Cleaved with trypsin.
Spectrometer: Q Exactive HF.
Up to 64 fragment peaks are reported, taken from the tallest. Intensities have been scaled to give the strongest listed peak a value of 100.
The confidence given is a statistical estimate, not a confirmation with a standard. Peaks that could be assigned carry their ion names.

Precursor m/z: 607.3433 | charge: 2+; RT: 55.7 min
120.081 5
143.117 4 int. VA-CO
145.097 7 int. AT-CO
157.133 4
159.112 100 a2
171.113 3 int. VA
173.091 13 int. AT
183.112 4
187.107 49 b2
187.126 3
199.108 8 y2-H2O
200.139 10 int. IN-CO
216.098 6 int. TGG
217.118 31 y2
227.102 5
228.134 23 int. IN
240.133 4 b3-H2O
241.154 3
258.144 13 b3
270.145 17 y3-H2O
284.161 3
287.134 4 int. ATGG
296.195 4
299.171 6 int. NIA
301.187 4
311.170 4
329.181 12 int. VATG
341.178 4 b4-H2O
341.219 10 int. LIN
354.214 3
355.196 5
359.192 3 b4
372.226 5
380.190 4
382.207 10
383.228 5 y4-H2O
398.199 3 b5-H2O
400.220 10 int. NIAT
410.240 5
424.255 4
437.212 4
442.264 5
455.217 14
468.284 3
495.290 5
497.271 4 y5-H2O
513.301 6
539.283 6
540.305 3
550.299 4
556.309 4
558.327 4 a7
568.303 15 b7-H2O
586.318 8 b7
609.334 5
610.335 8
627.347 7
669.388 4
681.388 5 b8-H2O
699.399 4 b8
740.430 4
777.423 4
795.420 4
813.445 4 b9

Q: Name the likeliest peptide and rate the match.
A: SVATGGLINIATP
Probability correct: 99%

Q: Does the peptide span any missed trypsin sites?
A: No, none.

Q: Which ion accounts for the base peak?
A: The signal at m/z 159.112 is annotated a2: the first 2 residues (SV), charge 1+, minus CO.